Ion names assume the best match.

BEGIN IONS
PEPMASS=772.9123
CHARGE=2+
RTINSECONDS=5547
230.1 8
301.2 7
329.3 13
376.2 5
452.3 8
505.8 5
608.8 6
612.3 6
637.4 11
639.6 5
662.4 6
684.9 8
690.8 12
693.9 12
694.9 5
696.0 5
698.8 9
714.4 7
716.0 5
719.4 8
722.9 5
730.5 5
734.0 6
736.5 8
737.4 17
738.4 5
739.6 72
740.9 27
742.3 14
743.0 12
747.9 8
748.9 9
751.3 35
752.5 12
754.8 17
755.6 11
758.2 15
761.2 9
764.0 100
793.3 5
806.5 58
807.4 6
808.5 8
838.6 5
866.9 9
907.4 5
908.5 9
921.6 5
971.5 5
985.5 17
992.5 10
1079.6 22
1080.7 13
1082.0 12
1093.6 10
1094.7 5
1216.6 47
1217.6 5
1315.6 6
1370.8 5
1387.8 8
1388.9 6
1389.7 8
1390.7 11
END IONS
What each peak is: y6 = 806.5, y7 +D = 921.6, y8 +A = 992.5, y9 +S = 1079.6, y10 +H = 1216.6, y10++ = 608.8, b1 +(+229.16)-V = 329.3, b5 = 739.6, b6 +V = 838.6, b7 +F = 985.5, b10 +HTF = 1370.8, y7-H2O++ = 452.3, a1 = 301.2, p-H2O++ = 764.0, y6 13C = 807.4, y9 13C = 1080.7, y10 13C = 1217.6
Top candidate: (+229.16)-VHSADVFHTFR - 0.99
Modifications: a TMT 6/10/11-plex tag on the N-terminus
Elemental formula: C68[13C]4H106N19[15N]O18
Error: +0.1 ppm
Intensity explained: 48%
Bonds covered: 8 of 10
Taxon: Mus musculus
Residues the ladder does not order: H8-F10

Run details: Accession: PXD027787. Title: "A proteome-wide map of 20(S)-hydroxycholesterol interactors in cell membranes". Taxonomy: Mus musculus. The sample: strain: NIH3T3; material: cell lysate; extract: biotinylated 20(S)-hydroxycholesterol probe pulldown; method: TMT6plex labelling, real-time search. Enzymatic digestion was performed using trypsin. The experiment used CID for fragmentation. Fragment masses are of low resolution, good to about 0.5 m/z.